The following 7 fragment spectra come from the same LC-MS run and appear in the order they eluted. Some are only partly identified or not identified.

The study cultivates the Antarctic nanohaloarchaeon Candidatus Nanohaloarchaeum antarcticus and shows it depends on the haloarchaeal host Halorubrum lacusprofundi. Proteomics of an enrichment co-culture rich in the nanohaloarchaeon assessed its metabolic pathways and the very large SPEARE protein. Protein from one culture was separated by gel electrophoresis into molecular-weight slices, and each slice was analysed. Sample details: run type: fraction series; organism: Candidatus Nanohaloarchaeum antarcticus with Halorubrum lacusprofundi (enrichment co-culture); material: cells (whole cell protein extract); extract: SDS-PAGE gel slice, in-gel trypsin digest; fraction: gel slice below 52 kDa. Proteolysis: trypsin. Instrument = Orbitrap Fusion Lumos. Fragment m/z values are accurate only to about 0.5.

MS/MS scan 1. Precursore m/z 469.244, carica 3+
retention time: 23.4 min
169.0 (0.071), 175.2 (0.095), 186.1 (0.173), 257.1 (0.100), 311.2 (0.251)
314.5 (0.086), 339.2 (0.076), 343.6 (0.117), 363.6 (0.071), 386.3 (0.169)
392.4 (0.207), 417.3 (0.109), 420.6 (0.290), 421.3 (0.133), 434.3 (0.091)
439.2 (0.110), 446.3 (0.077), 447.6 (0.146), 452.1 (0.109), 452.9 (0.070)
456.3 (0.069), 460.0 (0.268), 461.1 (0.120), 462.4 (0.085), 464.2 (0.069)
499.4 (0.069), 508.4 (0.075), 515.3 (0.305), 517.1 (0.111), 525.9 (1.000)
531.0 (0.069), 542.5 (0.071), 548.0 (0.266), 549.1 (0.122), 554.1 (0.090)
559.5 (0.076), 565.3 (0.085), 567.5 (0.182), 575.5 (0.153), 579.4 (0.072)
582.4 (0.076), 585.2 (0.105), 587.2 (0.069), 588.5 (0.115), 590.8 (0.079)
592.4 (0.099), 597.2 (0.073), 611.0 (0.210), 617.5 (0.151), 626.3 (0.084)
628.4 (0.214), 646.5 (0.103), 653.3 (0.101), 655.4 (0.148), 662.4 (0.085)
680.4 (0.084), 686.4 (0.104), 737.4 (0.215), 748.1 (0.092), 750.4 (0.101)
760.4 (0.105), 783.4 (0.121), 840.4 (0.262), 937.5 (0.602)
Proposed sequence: ANAVLPGPHE(cam)TSR
Match confidence: 0.55
Not ruled out: ANAVLPGPH(cam)ETSR (prob. 0.15)
The fragments leave the site open.
Fragment matches, taking the likeliest candidate: 169.0 [b2-NH3+] | 175.2 [y1+] | 186.1 [b2+] | 257.1 [b3+] | 339.2 [b4-NH3+] | 392.4 [y6++] | 525.9 [y9++] | 575.5 [y10++] | 611.0 [y11++] | 686.4 [y5+] | 783.4 [y6+] | 840.4 [y7+] | 937.5 [y8+]

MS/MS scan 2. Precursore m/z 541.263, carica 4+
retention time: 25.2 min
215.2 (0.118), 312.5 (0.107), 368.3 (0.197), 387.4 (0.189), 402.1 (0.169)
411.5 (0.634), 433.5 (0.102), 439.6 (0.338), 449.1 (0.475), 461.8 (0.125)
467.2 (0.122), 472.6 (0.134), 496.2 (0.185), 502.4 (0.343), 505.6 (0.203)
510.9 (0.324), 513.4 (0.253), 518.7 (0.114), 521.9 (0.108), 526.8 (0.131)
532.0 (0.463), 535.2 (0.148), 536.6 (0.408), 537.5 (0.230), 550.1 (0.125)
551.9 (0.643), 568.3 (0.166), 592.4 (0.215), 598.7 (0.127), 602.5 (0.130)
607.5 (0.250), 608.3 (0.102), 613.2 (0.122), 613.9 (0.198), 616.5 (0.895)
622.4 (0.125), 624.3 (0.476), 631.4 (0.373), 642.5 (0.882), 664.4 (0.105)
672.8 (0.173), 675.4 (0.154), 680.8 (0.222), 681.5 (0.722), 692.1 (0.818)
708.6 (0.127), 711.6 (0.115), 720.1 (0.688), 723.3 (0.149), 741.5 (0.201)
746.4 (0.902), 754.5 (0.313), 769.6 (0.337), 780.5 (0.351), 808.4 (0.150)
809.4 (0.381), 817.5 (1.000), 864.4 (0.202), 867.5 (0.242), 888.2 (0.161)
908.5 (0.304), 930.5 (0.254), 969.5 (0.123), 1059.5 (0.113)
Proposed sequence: HDDQQVGKGHELADEDVLR selected as M+1
Match confidence: 0.99
Not ruled out: none close
Backbone bonds with an ion: 12 of 18
Order not shown by the fragments: H1-Q4, G9-H10, V17-R19
Fragment matches: 368.3 [b3+ or b10+++] | 387.4 [y3+] | 411.5 [b11+++] | 449.1 [b12+++] | 496.2 [b4+] | 502.4 [y4+] | 510.9 [b14+++] | 536.6 [p-H2O++++] | 551.9 [b10++] | 607.5 [b11-H2O++] | 616.5 [b11++] | 624.3 [b5+] | 631.4 [y5+] | 672.8 [b12++] | 708.6 [b13++] | 720.1 [y13++] | 723.3 [b6+] | 746.4 [y6+] | 769.6 [y14++] | 780.5 [b7+] | 817.5 [y7+] | 888.2 [b16++] | 908.5 [b8+] | 930.5 [y8+] | 1059.5 [y9+]

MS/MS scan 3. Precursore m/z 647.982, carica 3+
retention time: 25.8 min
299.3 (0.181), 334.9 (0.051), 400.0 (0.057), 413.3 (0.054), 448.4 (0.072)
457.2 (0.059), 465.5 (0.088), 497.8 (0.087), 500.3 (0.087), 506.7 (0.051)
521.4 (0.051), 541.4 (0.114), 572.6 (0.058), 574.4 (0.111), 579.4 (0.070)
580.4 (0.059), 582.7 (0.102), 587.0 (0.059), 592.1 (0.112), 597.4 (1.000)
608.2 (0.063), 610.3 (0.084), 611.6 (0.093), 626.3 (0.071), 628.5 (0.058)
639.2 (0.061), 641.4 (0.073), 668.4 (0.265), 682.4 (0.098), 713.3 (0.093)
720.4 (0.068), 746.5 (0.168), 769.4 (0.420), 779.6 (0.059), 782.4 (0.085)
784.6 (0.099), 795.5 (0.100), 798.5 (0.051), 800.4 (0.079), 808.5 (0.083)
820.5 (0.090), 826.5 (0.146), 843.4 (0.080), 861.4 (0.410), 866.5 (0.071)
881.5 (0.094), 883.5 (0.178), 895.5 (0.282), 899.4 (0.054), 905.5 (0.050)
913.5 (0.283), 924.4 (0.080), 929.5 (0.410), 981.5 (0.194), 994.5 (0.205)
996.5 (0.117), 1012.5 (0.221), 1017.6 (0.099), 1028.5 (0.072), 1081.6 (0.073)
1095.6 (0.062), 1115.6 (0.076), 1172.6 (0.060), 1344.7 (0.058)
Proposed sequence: LPYHDSISVC(cam)TAPSHTR selected as M+1
Match confidence: 0.99
Not ruled out: none close
Backbone bonds with an ion: 12 of 16
Order not shown by the fragments: P2-Y3, H4-D5, H15-R17
Fragment matches: 299.3 [y5++] | 334.9 [y6++] | 413.3 [y3+] | 448.4 [b8-H2O++] | 457.2 [b8++] | 465.5 [y8++] | 497.8 [b9-H2O++] | 500.3 [y4+] | 506.7 [b9++] | 579.4 [y5-H2O+] | 587.0 [b10++] | 597.4 [y5+] | 610.3 [y16+++] | 626.3 [b5+] | 628.5 [b11-H2O++] | 668.4 [y6+] | 713.3 [b6+] | 769.4 [y7+] | 784.6 [y14++] | 798.5 [a7+] | 808.5 [b7-H2O+] | 826.5 [b7+] | 895.5 [b8-H2O+] | 905.5 [y16-H2O++] | 913.5 [b8+] | 929.5 [y8+] | 994.5 [b9-H2O+] | 1012.5 [b9+] | 1028.5 [y9+] | 1115.6 [y10+] | 1172.6 [b10+] | 1344.7 [b12+]

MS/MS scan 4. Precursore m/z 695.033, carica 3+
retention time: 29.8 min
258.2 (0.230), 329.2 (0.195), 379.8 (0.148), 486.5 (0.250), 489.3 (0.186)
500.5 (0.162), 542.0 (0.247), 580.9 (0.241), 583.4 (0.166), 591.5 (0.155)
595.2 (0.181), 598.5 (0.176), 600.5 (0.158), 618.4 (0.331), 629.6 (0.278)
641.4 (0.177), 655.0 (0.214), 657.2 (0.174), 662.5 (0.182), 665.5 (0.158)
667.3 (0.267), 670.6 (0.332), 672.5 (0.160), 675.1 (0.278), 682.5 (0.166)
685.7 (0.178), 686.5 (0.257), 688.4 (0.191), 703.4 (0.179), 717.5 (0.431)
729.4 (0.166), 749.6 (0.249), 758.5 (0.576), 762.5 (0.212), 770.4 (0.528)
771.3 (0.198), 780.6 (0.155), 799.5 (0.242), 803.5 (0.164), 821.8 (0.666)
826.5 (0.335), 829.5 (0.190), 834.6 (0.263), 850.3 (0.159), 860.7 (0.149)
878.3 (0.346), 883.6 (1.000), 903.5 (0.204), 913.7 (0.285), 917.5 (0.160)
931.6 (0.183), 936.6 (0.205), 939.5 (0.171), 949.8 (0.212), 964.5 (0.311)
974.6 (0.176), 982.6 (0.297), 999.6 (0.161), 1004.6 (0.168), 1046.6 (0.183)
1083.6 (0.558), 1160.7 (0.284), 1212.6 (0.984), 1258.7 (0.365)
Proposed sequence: RGASKVEASITVLTTDDYR selected as M+1
Match confidence: 0.40
Not ruled out: ADAAITTVKPDELPTNAVEK (prob. 0.15)
More than one peptide fits the precursor and some of the fragments.
Fragment matches, taking the likeliest candidate: 500.5 [b10++ or b5+] | 591.5 [b12-H2O++] | 600.5 [b12++] | 657.2 [b13++] | 770.4 [y6+] | 771.3 [y6+ isotope] | 799.5 [b8+] | 883.6 [y7+] | 964.5 [y8-H2O+] | 982.6 [y8+] | 999.6 [b10+] | 1083.6 [y9+]

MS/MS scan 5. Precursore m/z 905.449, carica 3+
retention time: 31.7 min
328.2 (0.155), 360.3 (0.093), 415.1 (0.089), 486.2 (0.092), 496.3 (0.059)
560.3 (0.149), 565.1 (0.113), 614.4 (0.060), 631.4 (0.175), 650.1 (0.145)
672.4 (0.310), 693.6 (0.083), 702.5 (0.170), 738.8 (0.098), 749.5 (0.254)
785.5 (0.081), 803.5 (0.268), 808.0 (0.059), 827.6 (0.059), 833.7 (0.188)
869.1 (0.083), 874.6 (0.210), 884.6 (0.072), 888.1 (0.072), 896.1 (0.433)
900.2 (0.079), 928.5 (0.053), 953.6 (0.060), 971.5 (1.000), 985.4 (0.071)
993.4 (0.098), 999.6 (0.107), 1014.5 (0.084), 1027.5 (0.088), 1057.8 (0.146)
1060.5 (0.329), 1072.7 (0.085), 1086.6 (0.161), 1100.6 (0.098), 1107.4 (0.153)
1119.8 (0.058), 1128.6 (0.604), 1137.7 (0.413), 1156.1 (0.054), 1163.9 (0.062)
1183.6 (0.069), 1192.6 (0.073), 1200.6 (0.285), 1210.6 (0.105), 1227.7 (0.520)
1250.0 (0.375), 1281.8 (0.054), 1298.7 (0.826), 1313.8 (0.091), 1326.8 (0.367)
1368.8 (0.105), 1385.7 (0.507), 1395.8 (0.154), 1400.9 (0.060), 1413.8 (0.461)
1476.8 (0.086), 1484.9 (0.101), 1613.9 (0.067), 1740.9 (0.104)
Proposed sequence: LSAELDRDVEVVSPDDPATAAAEGAGR selected as M+3
Match confidence: 0.99
Not ruled out: none close
Backbone bonds with an ion: 15 of 26
Order not shown by the fragments: L1-E4, L5-R7, D8-V9, P14-D15, A22-E23, G24-R27
Fragment matches: 360.3 [y4+] | 496.3 [b5-H2O+] | 560.3 [y6+] | 565.1 [b10++] | 631.4 [y7+] | 650.1 [y14++] | 693.6 [y15++] | 702.5 [y8+] | 785.5 [b7+] | 803.5 [y9+] | 874.6 [y10+] | 953.6 [y11-H2O+] | 971.5 [y11+] | 999.6 [b9+] | 1086.6 [y12+] | 1100.6 [a10+] | 1128.6 [b10+] | 1156.1 [y23++] | 1183.6 [y13-H2O+] | 1210.6 [b11-NH3+] | 1227.7 [b11+] | 1298.7 [y14+] | 1326.8 [b12+] | 1385.7 [y15+] | 1395.8 [b13-H2O+] | 1413.8 [b13+] | 1484.9 [y16+] | 1740.9 [b16+]

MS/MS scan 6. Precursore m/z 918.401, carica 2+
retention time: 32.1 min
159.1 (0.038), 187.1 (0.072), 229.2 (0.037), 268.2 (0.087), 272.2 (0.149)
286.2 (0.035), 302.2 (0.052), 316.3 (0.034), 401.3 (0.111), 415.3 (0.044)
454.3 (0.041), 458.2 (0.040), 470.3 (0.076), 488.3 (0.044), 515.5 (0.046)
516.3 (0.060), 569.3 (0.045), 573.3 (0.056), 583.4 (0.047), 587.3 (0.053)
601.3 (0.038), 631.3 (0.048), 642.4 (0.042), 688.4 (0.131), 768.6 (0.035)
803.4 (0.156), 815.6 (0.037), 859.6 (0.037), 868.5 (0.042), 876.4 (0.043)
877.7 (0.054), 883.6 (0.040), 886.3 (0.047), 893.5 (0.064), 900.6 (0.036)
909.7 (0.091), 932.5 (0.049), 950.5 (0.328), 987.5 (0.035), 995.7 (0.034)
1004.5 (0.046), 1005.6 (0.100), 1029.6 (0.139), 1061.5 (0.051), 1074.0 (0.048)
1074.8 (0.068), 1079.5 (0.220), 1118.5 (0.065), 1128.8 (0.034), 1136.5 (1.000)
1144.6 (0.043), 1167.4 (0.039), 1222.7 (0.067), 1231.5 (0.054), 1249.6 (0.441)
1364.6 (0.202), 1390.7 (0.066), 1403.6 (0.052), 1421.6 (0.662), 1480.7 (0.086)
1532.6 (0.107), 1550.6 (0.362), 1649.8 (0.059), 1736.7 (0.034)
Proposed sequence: VSVEGDLGEFDDD(cam)EPR
Match confidence: 0.25
Not ruled out: VSVEGDLGEFDD(cam)DEPR (prob. 0.20); VSVEGDLGEFDDDE(cam)PR (prob. 0.15); VSVEGDLGEFD(cam)DDEPR (prob. 0.15)
The fragments leave the site open.
Fragment matches, taking the likeliest candidate: 159.1 [a2+] | 187.1 [b2+] | 268.2 [b3-H2O+] | 272.2 [y2+] | 286.2 [b3+] | 401.3 [y3+] | 415.3 [b4+] | 454.3 [b5-H2O+] | 569.3 [b6-H2O+] | 573.3 [y4+] | 587.3 [b6+] | 688.4 [y5+] | 803.4 [y6+] | 868.5 [b9-H2O+] | 909.7 [p-H2O++] | 932.5 [y7-H2O+] | 950.5 [y7+] | 1005.6 [a10+] | 1061.5 [y8-H2O+] | 1079.5 [y8+] | 1118.5 [y9-H2O+] | 1136.5 [y9+] | 1231.5 [y10-H2O+] | 1249.6 [y10+] | 1364.6 [y11+] | 1403.6 [y12-H2O+] | 1421.6 [y12+] | 1532.6 [y13-H2O+] | 1550.6 [y13+] | 1649.8 [y14+] | 1736.7 [y15+]

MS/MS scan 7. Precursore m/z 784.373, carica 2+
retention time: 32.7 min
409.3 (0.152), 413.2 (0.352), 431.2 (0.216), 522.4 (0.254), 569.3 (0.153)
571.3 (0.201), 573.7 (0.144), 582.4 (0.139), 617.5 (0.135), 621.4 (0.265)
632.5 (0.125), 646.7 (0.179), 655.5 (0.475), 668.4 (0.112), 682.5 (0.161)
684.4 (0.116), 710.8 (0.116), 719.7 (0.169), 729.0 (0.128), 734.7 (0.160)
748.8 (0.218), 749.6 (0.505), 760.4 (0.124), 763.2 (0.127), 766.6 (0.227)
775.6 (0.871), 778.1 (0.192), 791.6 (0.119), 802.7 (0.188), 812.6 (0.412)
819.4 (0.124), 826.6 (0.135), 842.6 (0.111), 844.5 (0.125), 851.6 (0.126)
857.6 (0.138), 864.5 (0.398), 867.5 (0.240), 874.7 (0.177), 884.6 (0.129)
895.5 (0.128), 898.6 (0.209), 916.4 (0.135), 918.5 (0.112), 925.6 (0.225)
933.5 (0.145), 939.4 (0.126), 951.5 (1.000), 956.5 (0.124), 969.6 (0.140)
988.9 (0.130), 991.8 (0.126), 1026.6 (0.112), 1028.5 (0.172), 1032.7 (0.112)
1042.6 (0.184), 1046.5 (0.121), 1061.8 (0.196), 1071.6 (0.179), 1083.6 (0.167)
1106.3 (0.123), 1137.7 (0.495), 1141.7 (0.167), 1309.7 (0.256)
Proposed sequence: EED(cam)WSDKVLSFR
Match confidence: 0.75
Not ruled out: none close
Fragment matches: 409.3 [y3+] | 413.2 [b3-H2O+] | 431.2 [b3+] | 522.4 [y4+] | 621.4 [y5+] | 655.5 [y10++] | 749.6 [y6+] | 775.6 [p-H2O++] | 819.4 [b6+] | 864.5 [y7+] | 951.5 [y8+] | 1028.5 [b8-H2O+] | 1046.5 [b8+] | 1137.7 [y9+] | 1309.7 [y10+]